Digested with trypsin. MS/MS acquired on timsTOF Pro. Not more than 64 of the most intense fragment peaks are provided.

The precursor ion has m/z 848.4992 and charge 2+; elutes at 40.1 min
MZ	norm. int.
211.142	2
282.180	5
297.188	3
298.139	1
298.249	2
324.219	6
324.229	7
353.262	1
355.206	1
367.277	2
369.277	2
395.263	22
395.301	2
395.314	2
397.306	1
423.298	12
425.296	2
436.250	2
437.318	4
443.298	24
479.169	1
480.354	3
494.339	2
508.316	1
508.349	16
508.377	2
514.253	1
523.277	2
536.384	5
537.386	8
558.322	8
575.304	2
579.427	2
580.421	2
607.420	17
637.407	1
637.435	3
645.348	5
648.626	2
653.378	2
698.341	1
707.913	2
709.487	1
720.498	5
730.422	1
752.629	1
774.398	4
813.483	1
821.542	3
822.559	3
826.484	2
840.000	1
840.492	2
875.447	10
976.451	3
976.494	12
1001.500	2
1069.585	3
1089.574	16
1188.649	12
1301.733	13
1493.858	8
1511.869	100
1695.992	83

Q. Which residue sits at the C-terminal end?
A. Residue: lysine (K).

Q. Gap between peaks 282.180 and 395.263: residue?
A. The observed gap, 113.083, agrees with the residue mass of leucine or isoleucine (L/I), 113.084.

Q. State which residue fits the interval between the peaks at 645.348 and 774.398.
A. The two peaks differ by 129.050; this matches glutamate (E), residue mass 129.043.

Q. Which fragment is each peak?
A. 443.298 y4, 558.322 y5, 645.348 y6, 774.398 y7, 875.447 y8, 976.494 y9, 1089.574 y10, 1188.649 y11, 1301.733 y12, 707.913 y13^2, 1511.869 y14, 282.180 b3, 395.263 b4, 508.349 b5, 607.420 b6, 720.498 b7, 821.542 b8, 1493.858 y14-H2O, 480.354 a5, 840.000 p-NH3^2, 1695.992 p, 211.142 internal IP, 324.229 internal IPI, 423.298 internal PILV, 536.384 internal PILVL

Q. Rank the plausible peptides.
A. AIPILVLTTESDPAKK, near certain, 99%

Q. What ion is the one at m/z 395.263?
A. m/z 395.263 represents b4, namely the first 4 residues (AIPI), charge 1+.